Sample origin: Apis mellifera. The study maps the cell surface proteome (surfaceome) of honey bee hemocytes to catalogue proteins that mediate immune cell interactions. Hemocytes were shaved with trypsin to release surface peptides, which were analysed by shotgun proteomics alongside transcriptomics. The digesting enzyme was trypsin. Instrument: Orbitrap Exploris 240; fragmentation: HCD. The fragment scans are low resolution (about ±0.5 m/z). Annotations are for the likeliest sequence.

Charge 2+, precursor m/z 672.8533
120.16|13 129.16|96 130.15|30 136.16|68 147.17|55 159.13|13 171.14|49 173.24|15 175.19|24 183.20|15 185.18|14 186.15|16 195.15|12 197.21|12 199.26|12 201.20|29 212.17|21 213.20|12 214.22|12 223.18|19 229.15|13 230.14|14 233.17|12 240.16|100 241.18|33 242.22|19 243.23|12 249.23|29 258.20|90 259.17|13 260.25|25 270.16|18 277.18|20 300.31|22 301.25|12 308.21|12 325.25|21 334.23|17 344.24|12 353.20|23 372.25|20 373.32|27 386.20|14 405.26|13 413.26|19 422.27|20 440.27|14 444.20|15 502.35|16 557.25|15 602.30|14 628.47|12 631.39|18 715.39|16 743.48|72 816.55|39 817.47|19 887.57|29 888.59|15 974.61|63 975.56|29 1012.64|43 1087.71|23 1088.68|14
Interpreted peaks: 147.17 y1+; 260.25 y2+; 373.32 y3+; 502.35 y4+; 631.39 y5+; 816.55 y7+; 887.57 y8+; 974.61 y9+; 1087.71 y10+; 258.20 b2+; 129.16 y1-H2O+; 240.16 b2-H2O+; 353.20 b3-H2O+; 440.27 b4-H2O+; 230.14 a2+; 817.47 y7+ isotope; 888.59 y8+ isotope; 975.56 y9+ isotope; 1088.68 y10+ isotope
Top hit: EQISAGQEELIK, very high, 99%
Mods: none
Elemental formula: C57H97N15O22
Theoretical neutral mass: 1343.6933 Da
Precursor error: -0.9 ppm
Intensity explained: 43%
Bonds covered: 9 of 11
Source protein: Fructose-bisphosphate aldolase (LOC550785, A0A7M7R9E8)
Residues: 321-332
Taxon: Apis mellifera